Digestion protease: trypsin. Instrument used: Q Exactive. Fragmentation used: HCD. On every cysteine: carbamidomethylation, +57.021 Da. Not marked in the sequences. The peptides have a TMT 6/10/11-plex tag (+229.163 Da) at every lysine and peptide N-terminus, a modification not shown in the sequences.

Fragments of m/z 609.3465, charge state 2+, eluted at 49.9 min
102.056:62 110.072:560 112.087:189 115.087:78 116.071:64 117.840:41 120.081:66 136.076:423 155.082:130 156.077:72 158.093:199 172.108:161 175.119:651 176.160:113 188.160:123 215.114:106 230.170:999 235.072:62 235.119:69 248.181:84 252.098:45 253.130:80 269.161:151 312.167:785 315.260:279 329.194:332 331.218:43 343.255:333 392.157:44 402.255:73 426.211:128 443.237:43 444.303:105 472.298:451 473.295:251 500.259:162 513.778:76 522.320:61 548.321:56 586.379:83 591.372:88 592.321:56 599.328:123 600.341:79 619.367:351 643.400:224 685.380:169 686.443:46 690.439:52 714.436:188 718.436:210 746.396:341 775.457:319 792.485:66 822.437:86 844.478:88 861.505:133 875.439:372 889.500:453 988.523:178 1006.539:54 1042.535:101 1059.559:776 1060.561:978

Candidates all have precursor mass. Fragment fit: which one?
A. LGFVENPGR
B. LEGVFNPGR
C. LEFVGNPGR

Answer C: LEFVGNPGR.

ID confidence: 0.99
Matched peaks: 175.119: y1; 329.194: y3; 443.237: y4; 500.259: y5; 599.328: y6; 746.396: y7; 875.439: y8; 343.255: b1; 472.298: b2; 619.367: b3; 718.436: b4; 775.457: b5; 889.500: b6; 158.093: y1-NH3; 215.114: y2-NH3; 312.167: y3-NH3; 426.211: y4-NH3; 315.260: a1; 444.303: a2; 591.372: a3; 690.439: a4; 861.505: a6; 600.341: prec-H2O 2+; 155.082: int PG; 102.056: imm(E); 112.087: imm(R-NH3); 120.081: imm(F); 230.170: whole tag